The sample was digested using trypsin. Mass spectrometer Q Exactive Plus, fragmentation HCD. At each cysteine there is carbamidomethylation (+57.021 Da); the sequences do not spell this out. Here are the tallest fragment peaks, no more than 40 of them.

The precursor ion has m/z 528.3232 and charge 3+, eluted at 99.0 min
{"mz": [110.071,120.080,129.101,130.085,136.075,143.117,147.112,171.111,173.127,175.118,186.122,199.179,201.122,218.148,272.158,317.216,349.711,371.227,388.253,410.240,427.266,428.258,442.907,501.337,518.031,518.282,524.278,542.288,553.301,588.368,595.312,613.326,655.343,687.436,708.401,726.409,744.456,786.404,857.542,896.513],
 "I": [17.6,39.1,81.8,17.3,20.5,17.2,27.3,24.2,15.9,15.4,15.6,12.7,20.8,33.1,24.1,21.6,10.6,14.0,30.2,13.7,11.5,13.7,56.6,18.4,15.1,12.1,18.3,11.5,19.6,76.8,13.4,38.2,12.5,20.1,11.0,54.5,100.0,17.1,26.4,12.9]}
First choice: GKLGAN(deam)AILGVSLAVAK
Match confidence: 0.99
Mods: deamidation on N6
Monoisotopic mass: 1581.9454 Da
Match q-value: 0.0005
Observed mass: 1581.948 Da
Stretches of unproven order: G1-K2, L3-A5
Matched peaks: y1-H2O (129.101); y1-NH3 (130.085); internal LG-CO (143.117); y1 (147.112); internal LG (171.111); b2 (186.122); y2-NH3 (201.122); y2 (218.148); internal SLA (272.158); y3 (317.216); y4-NH3 (371.227); y4 (388.253); b5-NH3 (410.240); b5 (427.266); y5 (501.337); b6-H2O (524.278); b6 (542.288); y6 (588.368); b7-H2O (595.312); b7 (613.326); y7 (687.436); b8-H2O (708.401); b8 (726.409); y8 (744.456); y9 (857.542); b10 (896.513)